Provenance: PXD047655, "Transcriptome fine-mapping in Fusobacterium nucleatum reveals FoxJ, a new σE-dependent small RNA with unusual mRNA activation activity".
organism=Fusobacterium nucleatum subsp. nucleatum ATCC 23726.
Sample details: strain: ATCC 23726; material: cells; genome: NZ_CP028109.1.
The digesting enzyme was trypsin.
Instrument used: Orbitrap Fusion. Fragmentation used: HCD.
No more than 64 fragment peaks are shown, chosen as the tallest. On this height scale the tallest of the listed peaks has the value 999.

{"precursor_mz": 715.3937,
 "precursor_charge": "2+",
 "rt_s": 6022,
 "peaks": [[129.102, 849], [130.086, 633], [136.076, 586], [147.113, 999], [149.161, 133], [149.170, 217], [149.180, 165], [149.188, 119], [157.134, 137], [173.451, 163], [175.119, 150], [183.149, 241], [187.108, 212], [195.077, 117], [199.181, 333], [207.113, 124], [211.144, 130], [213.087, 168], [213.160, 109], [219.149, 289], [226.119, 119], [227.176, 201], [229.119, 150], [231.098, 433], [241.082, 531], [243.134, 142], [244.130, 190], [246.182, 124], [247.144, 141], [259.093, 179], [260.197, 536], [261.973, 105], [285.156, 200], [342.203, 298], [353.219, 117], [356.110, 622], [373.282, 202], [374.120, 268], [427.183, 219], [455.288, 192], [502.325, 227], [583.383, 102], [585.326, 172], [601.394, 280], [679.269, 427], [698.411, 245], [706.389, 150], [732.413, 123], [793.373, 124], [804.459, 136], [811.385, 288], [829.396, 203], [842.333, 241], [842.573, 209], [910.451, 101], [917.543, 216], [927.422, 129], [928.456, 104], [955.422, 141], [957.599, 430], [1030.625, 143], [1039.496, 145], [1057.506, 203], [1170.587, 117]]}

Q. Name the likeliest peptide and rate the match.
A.
1. EEDVDKLVELIK [0.99]

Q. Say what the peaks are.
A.
129.10,y1-H2O
130.09,y1-NH3
147.11,y1
199.18,int(LI-CO)
213.16,int(LV)
227.18,int(LI)
229.12,int(VE)
231.10,a2
241.08,b2-H2O
243.13,int(EL)
244.13,int(DK)
259.09,b2
260.20,y2
342.20,int(LVE)
356.11,b3-H2O
373.28,y3
374.12,b3
455.29,int(LVEL)
502.33,y4
583.38,y5-H2O
601.39,y5
706.39,precursor-H2O++
811.39,b7-H2O
829.40,b7
842.57,y7
910.45,b8-H2O
928.46,b8
957.60,y8
1039.50,b9-H2O
1057.51,b9
1170.59,b10

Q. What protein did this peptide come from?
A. Beta-eliminating lyase (ltaE, D5RDS2), residues 327 to 338.

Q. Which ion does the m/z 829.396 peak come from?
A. m/z 829.396, ion b7, the first 7 residues (EEDVDKL), charge 1+.

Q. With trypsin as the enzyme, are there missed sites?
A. 1 altogether: after K6.